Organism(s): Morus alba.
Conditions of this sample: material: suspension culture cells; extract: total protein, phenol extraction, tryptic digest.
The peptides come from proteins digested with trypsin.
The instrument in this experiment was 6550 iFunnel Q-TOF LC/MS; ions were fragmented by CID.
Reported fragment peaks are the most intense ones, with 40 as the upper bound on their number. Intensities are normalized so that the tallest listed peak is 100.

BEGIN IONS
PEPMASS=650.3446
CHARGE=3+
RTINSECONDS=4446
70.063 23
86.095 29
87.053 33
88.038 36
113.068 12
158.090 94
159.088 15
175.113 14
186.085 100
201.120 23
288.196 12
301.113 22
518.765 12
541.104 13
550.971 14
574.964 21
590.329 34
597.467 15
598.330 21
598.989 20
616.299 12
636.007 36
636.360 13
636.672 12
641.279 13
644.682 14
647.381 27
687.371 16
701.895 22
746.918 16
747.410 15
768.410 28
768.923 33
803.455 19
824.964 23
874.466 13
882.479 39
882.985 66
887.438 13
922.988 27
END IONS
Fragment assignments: {"imm. L/I": 86.095, "imm. D": 88.038, "a2": 158.090, "b2": 186.085, "y2": 288.196, "b3": 301.113, "y10(2+)": 590.329, "precursor-NH3(3+)": 644.682, "y6": 687.371, "y12-H2O(2+)": 701.895, "y13(2+)": 768.410, "y14(2+)": 824.964, "y15(2+)": 882.479, "y15(2+) 13C": 882.985}
First choice: NADLDQIK[+43.0058]AHLENGVLR [low, 40%]